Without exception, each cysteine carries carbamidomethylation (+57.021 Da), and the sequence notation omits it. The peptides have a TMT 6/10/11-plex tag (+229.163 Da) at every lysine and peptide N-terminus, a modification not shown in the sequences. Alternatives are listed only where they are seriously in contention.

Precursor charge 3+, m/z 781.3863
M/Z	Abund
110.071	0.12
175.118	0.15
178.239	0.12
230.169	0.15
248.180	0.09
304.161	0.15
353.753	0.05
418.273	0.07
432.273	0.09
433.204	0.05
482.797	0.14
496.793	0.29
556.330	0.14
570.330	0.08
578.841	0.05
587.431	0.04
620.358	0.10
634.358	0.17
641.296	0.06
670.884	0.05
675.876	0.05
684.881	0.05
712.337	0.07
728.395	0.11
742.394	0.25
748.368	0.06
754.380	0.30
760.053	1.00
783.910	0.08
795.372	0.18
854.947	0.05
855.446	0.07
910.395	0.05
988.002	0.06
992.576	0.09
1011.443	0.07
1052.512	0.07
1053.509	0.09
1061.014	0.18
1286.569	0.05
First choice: KFEEFQTDM[Oxidation]AAHEER
Probability: 0.99
Other possibilities: none
Mods: oxidation on M9
Theoretical neutral mass: 2341.1414 Da
Explained intensity: 63%
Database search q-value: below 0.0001
Taxon: Felis catus
Measured neutral mass: 2341.137 Da
Peaks accounted for:
imm H: 110.071
y1: 175.118
tag ion: 230.169
y2: 304.161
b3++: 432.273
y3: 433.204
b4++: 496.793
b5++: 570.330
b1: 587.431
b6++: 634.358
y5: 641.296
b7-H2O++: 675.876
b7++: 684.881
y6: 712.337
b8++: 742.394
parent-CH4SO+++: 760.053
y7-CH4SO: 795.372
y8-CH4SO: 910.395
b4: 992.576
y9-CH4SO: 1011.443
y11-CH4SO: 1286.569

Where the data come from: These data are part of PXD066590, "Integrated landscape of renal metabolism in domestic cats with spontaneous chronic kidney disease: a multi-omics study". The sample was obtained from Felis catus. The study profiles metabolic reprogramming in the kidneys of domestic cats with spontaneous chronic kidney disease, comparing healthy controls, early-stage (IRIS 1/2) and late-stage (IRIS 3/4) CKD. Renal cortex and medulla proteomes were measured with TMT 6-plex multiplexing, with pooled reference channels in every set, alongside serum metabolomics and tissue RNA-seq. Experimental condition: material: kidney cortex. Proteins were cut into peptides with trypsin. Spectrometer: Orbitrap Fusion Lumos.